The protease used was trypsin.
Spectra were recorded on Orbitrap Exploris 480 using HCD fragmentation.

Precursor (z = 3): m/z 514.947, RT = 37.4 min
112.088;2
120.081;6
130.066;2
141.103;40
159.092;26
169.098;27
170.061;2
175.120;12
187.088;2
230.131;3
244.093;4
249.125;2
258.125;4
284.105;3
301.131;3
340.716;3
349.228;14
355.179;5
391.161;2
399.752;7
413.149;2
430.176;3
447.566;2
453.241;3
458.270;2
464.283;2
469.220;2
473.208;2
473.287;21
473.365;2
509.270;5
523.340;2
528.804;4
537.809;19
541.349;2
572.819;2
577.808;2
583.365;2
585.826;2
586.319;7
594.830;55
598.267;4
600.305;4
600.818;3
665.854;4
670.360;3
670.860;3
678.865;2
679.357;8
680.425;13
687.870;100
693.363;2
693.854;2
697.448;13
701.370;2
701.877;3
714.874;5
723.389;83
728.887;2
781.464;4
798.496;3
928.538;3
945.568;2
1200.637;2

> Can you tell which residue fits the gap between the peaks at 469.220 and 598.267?
A difference of 129.047 is observed; it matches glutamate (E), residue mass 129.043.

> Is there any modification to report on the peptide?
Negative.

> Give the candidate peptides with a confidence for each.
  PAWNEFTPGLVRR - 99%

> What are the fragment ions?
175.120 y1 | 697.448 y6 | 349.228 y6++ | 798.496 y7 | 399.752 y7++ | 945.568 y8 | 473.287 y8++ | 537.809 y9++ | 594.830 y10++ | 687.870 y11++ | 723.389 y12++ | 169.098 b2 | 355.179 b3 | 469.220 b4 | 598.267 b5 | 583.365 y5-NH3 | 680.425 y6-NH3 | 340.716 y6-NH3++ | 781.464 y7-NH3 | 928.538 y8-NH3 | 464.283 y8-H2O++ | 528.804 y9-H2O++ | 585.826 y10-H2O++ | 586.319 y10-NH3++ | 678.865 y11-H2O++ | 679.357 y11-NH3++ | 714.874 y12-NH3++ | 141.103 a2 | 509.270 prec-NH3+++ | 230.131 internal-AW-CO | 244.093 internal-NE | 249.125 internal-FT | 258.125 internal-AW | 301.131 internal-WN | 391.161 internal-NEF | 430.176 internal-WNE | 523.340 internal-PGLVR | 112.088 imm R-NH3 | 120.081 imm F | 159.092 imm W

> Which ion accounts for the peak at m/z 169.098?
m/z 169.098 is assigned as b2, that is, the first 2 residues (PA), charge 1+.

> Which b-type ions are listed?
b2, b3, b4 and b5.

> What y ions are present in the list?
y1, y6, y7, y8, y9, y10, y11 and y12.

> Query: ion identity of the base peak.
Ion y11++ is the peak at m/z 687.870: the last 11 residues (WNEFTPGLVRR), charge 2+.